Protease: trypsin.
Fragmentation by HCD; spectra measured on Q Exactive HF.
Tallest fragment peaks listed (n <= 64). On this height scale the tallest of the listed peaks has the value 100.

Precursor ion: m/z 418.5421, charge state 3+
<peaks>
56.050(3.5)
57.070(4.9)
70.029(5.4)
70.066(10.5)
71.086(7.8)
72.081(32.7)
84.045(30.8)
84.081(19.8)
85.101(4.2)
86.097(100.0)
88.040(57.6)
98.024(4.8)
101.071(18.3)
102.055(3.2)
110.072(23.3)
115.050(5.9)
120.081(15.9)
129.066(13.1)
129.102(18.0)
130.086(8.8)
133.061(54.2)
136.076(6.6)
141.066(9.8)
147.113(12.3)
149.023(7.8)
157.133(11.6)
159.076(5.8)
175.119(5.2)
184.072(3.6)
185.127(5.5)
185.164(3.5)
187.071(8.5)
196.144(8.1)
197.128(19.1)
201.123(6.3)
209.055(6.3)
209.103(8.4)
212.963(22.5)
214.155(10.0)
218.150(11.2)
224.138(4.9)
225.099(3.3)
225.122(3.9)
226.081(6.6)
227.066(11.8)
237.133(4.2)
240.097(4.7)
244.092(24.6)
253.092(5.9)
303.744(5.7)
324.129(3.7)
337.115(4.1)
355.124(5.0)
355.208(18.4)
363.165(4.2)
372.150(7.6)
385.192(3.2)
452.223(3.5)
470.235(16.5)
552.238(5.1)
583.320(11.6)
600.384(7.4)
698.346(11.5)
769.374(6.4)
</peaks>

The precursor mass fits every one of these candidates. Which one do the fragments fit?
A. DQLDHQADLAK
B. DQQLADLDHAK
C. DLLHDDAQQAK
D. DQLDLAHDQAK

Candidate B: DQQLADLDHAK.

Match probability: 99%
Ions assigned: 147.113 (y1), 218.150 (y2), 355.208 (y3), 470.235 (y4), 583.320 (y5), 698.346 (y6), 769.374 (y7), 385.192 (y7++), 244.092 (b2), 372.150 (b3), 129.102 (y1-H2O), 130.086 (y1-NH3), 201.123 (y2-NH3), 452.223 (y4-H2O), 226.081 (b2-H2O), 227.066 (b2-NH3), 355.124 (b3-NH3), 88.040 (a1), 157.133 (LA-CO internal), 159.076 (AD-CO internal), 185.127 (LA internal), 187.071 (AD internal), 209.103 (HA internal), 225.099 (DH-CO internal), 253.092 (DH internal), 324.129 (DHA internal), 84.045 (imm Q-NH3), 84.081 (imm K-NH3), 86.097 (imm L/I), 101.071 (imm Q), 110.072 (imm H)